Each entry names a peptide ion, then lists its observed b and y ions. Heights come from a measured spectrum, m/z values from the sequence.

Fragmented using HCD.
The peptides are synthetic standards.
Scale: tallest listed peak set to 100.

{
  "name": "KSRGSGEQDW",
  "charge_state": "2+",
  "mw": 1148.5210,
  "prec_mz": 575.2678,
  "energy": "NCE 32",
  "peaks": [[473.223, 100, "b9++"], [945.438, 63, "b9+"], [702.353, 55, "b7+"], [830.411, 39, "b8+"], [205.097, 33, "y1+"], [320.124, 31, "y2+"], [415.709, 23, "b8++"], [1021.433, 18, "y9+"], [351.680, 11, "b7++"]]
}

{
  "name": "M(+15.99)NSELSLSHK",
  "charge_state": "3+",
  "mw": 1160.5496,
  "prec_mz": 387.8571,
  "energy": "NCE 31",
  "peaks": [[371.204, 100, "y3+"], [571.320, 88, "y5+"], [262.086, 54, "b2+"], [484.288, 48, "y4+"], [284.172, 44, "y2+"], [147.113, 38, "y1+"], [478.160, 25, "b4+"], [349.118, 22, "b3+"], [684.404, 18, "y6+"], [286.164, 18, "y5++"], [342.706, 7, "y6++"], [186.106, 6, "y3++"], [242.648, 5, "y4++"], [813.446, 5, "y7+"], [591.244, 4, "b5+"]]
}

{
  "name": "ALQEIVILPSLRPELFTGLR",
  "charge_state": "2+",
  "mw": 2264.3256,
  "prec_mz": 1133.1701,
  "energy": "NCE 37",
  "peaks": [[442.230, 100, "b4+"], [555.314, 53, "b5+"], [313.187, 49, "b3+"], [175.119, 47, "y1+"], [654.382, 38, "b6+"], [932.520, 32, "y8+"], [912.559, 25, "y16++"], [706.425, 24, "y6+"], [693.399, 18, "y12++"], [185.128, 18, "b2+"], [1385.790, 14, "y12+"], [767.466, 11, "b7+"], [1498.874, 8, "y13+"], [749.941, 8, "y13++"], [977.603, 8, "b9+"], [806.483, 8, "y14++"], [856.017, 7, "y15++"], [1559.916, 6, "b14+"], [593.341, 4, "y5+"]]
}

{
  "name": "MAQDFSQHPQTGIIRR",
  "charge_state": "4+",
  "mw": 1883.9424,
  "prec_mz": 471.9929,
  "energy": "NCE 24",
  "peaks": [[585.308, 100, "y15+++"], [518.943, 54, "y13+++"], [561.629, 52, "y14+++"], [777.910, 36, "y13++"], [470.788, 36, "y8++"], [203.085, 22, "b2+"], [720.397, 18, "y12++"], [480.600, 18, "y12+++"], [646.863, 16, "y11++"], [539.317, 13, "y9++"], [431.578, 12, "y11+++"], [175.119, 9, "y1+"], [331.143, 3, "b3+"], [359.881, 3, "y9+++"]]
}

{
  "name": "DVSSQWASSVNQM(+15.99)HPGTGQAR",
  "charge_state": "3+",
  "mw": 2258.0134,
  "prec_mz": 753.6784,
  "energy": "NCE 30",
  "peaks": [[778.865, 100, "y15++"], [743.347, 86, "y14++"], [686.358, 83, "y7+"], [871.905, 81, "y16++"], [215.103, 34, "b2+"], [699.831, 28, "y13++"], [1022.966, 24, "y19++"], [823.417, 20, "y8+"], [606.781, 20, "y11++"], [302.135, 20, "b3+"], [935.934, 15, "y17++"], [979.450, 15, "y18++"], [656.315, 12, "y12++"], [703.305, 12, "b6+"], [1212.554, 11, "y11+"], [517.225, 11, "b5+"], [175.119, 8, "y1+"], [970.452, 8, "y9+"], [774.342, 7, "b7+"], [1098.511, 6, "y10+"], [431.236, 5, "y4+"], [864.376, 5, "b16++"], [549.759, 4, "y10++"], [589.305, 4, "y6+"], [389.167, 3, "b4+"]]
}

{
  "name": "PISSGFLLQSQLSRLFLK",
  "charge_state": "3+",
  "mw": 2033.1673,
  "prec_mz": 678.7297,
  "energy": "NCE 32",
  "peaks": [[912.523, 100, "y16++"], [211.144, 30, "b2+"], [969.065, 22, "y17++"], [869.007, 16, "y15++"], [825.490, 13, "y14++"], [147.113, 11, "y1+"], [298.176, 9, "b3+"], [260.197, 8, "y2+"], [1091.657, 6, "y9+"], [763.482, 5, "y6+"], [1219.716, 5, "y10+"], [702.382, 4, "b7+"], [666.904, 4, "y11++"], [876.567, 4, "y7+"], [610.362, 3, "y10++"], [723.446, 3, "y12++"], [814.462, 3, "b15++"], [1332.800, 3, "y11+"], [407.265, 3, "y3+"], [385.208, 2, "b4+"], [815.466, 2, "b8+"]]
}

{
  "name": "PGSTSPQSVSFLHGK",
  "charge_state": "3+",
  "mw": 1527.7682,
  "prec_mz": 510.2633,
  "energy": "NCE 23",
  "peaks": [[688.378, 100, "y6+"], [874.478, 51, "y8+"], [430.193, 30, "b5+"], [716.365, 26, "y14++"], [550.298, 23, "y10++"], [787.446, 21, "y7+"], [601.346, 21, "y5+"], [742.337, 18, "b8+"], [655.305, 15, "b7+"], [687.854, 15, "y13++"], [344.692, 14, "y6++"], [437.743, 14, "y8++"], [204.134, 12, "y2+"], [341.193, 12, "y3+"], [394.227, 12, "y7++"], [454.277, 10, "y4+"], [527.246, 7, "b6+"], [593.814, 7, "y11++"], [663.328, 7, "b13++"], [155.081, 6, "b2+"], [841.405, 3, "b9+"], [644.338, 3, "y12++"], [242.114, 3, "b3+"], [343.161, 3, "b4+"], [1002.537, 3, "y9+"], [691.839, 2, "b14++"], [301.176, 2, "y5++"], [501.772, 2, "y9++"], [928.437, 2, "b10+"], [1099.589, 2, "y10+"], [1075.505, 1, "b11+"], [147.113, 1, "y1+"], [1188.589, 1, "b12+"]]
}

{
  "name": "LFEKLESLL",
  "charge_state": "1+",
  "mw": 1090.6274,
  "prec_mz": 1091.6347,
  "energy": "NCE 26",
  "peaks": [[960.540, 100, "b8+"], [760.424, 47, "b6+"], [847.456, 32, "b7+"], [631.381, 30, "b5+"], [390.202, 12, "b3+"], [518.297, 11, "b4+"], [831.482, 9, "y7+"], [702.440, 8, "y6+"], [261.160, 4, "b2+"], [978.551, 3, "y8+"]]
}

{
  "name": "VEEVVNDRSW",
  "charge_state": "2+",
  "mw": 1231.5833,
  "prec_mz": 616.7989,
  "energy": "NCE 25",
  "peaks": [[229.118, 100, "b2+"], [776.369, 86, "y6+"], [358.161, 82, "b3+"], [677.300, 73, "y5+"], [1004.480, 66, "y8+"], [457.229, 42, "b4+"], [875.437, 39, "y7+"], [563.257, 15, "y4+"], [502.743, 9, "y8++"], [1133.522, 9, "y9+"], [556.298, 9, "b5+"], [448.230, 8, "y3+"], [292.129, 6, "y2+"], [567.265, 6, "y9++"], [205.097, 6, "y1+"], [388.688, 5, "y6++"], [1028.501, 4, "b9+"], [941.469, 4, "b8+"], [438.222, 2, "y7++"], [514.754, 2, "b9++"], [670.341, 1, "b6+"], [471.238, 1, "b8++"], [785.368, 1, "b7+"], [339.154, 1, "y5++"]]
}

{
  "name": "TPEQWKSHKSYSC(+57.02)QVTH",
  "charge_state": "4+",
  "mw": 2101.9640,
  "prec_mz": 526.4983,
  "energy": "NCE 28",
  "peaks": [[156.077, 100, "y1+"], [667.979, 92, "y16+++"], [635.628, 27, "y15+++"], [257.124, 20, "y2+"], [667.301, 18, "y11++"], [356.193, 15, "y3+"], [484.251, 14, "y4+"], [199.108, 10, "b2+"], [644.282, 9, "y5+"], [458.226, 9, "b11+++"], [616.290, 9, "b15+++"], [592.614, 7, "y14+++"], [874.396, 7, "b14++"], [583.267, 6, "b14+++"], [445.203, 6, "y11+++"], [540.581, 5, "b13+++"], [981.409, 5, "y8+"], [623.785, 5, "y10++"], [605.304, 5, "b10++"], [549.928, 5, "y13+++"], [686.836, 5, "b11++"], [923.931, 5, "b15++"], [824.388, 4, "y13++"], [555.256, 4, "y9++"], [456.209, 4, "b4+"], [497.741, 3, "b8++"], [328.150, 3, "b3+"], [403.872, 2, "b10+++"]]
}